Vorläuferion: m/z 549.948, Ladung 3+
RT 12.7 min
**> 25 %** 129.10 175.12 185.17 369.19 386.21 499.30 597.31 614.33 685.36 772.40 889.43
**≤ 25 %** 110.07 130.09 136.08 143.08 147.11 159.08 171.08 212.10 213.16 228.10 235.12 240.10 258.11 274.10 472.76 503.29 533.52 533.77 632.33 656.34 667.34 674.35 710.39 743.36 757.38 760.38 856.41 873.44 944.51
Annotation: 159.08 = int SA, 175.12 = y1, 212.10 = int PN, 274.10 = int SAD, 369.19 = y3-NH3, 386.21 = y3, 499.30 = y4, 614.33 = y5, 656.34 = b7-H2O, 674.35 = b7, 685.36 = y6, 757.38 = b8-H2O, 772.40 = y7, 873.44 = y8
Potential peptides: {"KNISSGSTTSADLPNR": 0.99}
Mods: none
Elemental formula: C66H114N22O27
Calculated monoisotopic mass: 1646.8224 Da
Protein match: Spindle and centriole-associated protein 1 (SPICE1, Q8N0Z3)
Organism: Homo sapiens

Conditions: Organism of origin: Homo sapiens. The study identifies the protein content of purified human centrosomes. Two independently prepared centrosome fractions were analysed by nanoLC-MS/MS and their protein contents compared. Conditions of this sample: material: purified centrosomes; extract: centrosome fraction; method: nanoLC-MS/MS, Q Exactive. The sample was digested using trypsin. Fragmentation technique: HCD.